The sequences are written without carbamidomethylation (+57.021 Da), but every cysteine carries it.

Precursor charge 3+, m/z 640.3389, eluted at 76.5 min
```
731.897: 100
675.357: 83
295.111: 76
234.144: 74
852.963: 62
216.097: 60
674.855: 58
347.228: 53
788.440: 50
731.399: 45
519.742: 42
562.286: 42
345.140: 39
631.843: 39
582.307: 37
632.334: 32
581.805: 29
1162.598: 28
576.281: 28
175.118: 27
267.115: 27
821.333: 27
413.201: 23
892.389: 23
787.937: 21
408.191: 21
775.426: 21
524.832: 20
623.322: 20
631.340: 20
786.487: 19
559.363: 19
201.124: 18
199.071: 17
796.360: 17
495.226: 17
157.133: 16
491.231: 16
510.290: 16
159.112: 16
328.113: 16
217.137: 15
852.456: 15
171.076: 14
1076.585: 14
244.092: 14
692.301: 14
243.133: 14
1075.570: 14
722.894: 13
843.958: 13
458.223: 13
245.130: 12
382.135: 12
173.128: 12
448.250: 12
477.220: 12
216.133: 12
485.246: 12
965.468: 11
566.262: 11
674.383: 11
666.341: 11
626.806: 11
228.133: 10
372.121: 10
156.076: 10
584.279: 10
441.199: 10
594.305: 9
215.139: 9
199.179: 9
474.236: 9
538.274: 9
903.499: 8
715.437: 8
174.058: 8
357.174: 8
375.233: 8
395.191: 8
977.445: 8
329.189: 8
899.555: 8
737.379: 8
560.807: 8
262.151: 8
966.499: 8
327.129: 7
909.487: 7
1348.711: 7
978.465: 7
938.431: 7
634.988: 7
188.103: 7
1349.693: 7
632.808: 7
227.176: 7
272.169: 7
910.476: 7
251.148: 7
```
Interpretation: TNELLSVSGDKTDAILSR
Confidence: 99%
Also possible: none
Chemical formula: C80H139N23O31 | Precursor error: -3.1 ppm | Share of listed intensity explained: 35% | Bonds covered: 14 of 17 | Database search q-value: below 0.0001 | Neutral mass: 1917.995 Da
Labelled peaks: 175.118 y1, 262.151 y2, 375.233 y3, 559.363 y5, 674.383 y6, 775.426 y7, 1075.570 y10, 1162.598 y11, 581.805 y11²⁺, 631.340 y12²⁺, 1348.711 y13, 674.855 y13²⁺, 731.399 y14²⁺, 787.937 y15²⁺, 852.456 y16²⁺, 909.487 y17²⁺, 216.097 b2, 345.140 b3, 458.223 b4, 623.322 b12²⁺, 666.341 y13-NH3²⁺, 722.894 y14-NH3²⁺, 843.958 y16-NH3²⁺, 199.071 b2-NH3, 327.129 b3-H2O, 328.113 b3-NH3, 441.199 b4-NH3, 188.103 a2, 357.174 int. NEL, 582.307 y11²⁺+i, 675.357 y13²⁺+i

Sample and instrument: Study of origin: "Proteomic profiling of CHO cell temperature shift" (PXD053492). Organism: Cricetulus griseus. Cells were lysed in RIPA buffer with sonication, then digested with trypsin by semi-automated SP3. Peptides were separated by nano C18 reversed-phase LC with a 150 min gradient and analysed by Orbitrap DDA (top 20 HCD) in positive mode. Conditions of this sample: strain: CHO-K1 (monoclonal antibody producing); material: cells; medium: SFM-II; treatment: 37 °C (no shift). Protease used: trypsin. Mass spectrometer Orbitrap Eclipse, fragmentation HCD.